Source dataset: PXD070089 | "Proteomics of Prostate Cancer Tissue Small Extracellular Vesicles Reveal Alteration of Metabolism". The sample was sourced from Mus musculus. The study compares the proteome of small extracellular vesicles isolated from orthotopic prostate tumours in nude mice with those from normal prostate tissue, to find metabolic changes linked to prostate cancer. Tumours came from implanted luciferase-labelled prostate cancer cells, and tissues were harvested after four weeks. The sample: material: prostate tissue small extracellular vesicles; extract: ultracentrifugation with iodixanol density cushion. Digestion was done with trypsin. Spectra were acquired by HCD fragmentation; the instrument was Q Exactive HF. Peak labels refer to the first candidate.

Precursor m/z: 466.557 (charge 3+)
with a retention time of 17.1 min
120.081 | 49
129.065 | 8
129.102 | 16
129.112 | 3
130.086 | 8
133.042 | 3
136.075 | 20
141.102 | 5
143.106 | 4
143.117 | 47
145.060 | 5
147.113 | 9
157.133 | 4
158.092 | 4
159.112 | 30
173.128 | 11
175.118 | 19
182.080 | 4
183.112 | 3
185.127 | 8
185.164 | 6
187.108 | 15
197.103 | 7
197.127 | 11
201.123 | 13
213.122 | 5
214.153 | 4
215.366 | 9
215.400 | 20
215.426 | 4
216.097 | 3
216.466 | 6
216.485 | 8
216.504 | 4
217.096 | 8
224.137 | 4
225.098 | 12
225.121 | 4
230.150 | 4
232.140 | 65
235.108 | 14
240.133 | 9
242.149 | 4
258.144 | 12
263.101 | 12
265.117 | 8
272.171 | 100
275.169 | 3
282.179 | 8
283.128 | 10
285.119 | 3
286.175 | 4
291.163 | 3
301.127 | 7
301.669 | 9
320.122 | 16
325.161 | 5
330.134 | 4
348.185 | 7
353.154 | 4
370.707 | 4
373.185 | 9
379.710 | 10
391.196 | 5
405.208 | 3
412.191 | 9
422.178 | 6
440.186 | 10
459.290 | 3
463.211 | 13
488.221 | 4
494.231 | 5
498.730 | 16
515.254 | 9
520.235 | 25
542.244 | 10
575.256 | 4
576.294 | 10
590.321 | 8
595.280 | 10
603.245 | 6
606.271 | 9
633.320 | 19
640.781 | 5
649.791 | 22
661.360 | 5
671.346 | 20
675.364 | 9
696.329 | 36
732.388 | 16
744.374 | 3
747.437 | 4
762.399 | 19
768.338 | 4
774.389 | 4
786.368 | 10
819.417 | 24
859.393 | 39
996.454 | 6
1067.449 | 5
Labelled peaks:
ion	m/z
y1 +R	175.118
y2 +G	232.140
y4 +FD	494.231
y5 +T	595.280
y6 +T	696.329
y7 +Y	859.393
y8 +H	996.454
y8++	498.730
y9++ +S	542.244
y11++ +GA	606.271
y12++ +S	649.791
b2 +VS	187.108
y1-NH3	158.092
y12-H2O++	640.781
a2	159.112
int SGA	216.097
int FDG	320.122
int GASH	353.154
immonium F	120.081
immonium R	129.112
immonium Y	136.075
Ranking:
  VSGASHYTTFDGR: highly likely
Explained intensity: 34% | Bonds covered: 10 of 12 | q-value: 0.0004 | Source protein: Mucin-2 (Fcgbpl1, E9PVG8) | Precursor neutral mass: 1396.649 Da | Stretches of unproven order: G3-A4, F10-D11